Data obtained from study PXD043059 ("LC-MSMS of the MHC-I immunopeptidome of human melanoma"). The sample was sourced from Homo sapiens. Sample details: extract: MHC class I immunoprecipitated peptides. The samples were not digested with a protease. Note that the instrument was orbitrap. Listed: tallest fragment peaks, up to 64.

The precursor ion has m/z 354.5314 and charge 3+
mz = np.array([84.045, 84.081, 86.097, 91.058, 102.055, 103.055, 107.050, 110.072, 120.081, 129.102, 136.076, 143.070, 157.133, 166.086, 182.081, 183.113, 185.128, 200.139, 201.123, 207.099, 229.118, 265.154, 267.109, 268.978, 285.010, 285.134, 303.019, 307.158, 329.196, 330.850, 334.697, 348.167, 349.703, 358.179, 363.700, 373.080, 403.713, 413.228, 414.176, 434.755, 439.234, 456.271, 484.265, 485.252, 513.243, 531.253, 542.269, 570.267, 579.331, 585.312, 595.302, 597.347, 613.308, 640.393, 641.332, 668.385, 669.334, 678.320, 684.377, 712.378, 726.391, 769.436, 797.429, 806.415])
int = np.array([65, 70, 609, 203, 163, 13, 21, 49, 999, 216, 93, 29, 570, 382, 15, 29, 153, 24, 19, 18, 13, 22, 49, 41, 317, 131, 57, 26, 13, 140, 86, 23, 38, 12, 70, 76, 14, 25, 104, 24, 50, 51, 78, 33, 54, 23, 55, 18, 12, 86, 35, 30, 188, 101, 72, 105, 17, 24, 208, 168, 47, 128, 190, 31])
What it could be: {"ALAKFHEVF": 0.99}
Modifications: none; Neutral mass: 1060.572 Da; Stretches of unproven order: none
Peak identities:
mz,ion
166.09,y1
265.15,y2
531.25,y4
678.32,y5
806.42,y6
403.71,y6(2+)
439.23,y7(2+)
330.85,y8(3+)
185.13,b2
668.39,b6
334.70,b6(2+)
797.43,b7
513.24,y4-H2O
157.13,a2
640.39,a6
769.44,a7
200.14,internal-AK
201.12,internal-EV-CO
229.12,internal-EV
267.11,internal-HE
285.13,internal-FH
413.23,internal-KFH
414.18,internal-FHE
484.27,internal-AKFH
542.27,internal-KFHE
84.05,immonium E-H2O
84.08,immonium K-NH3
86.10,immonium L/I
102.06,immonium E
110.07,immonium H
120.08,immonium F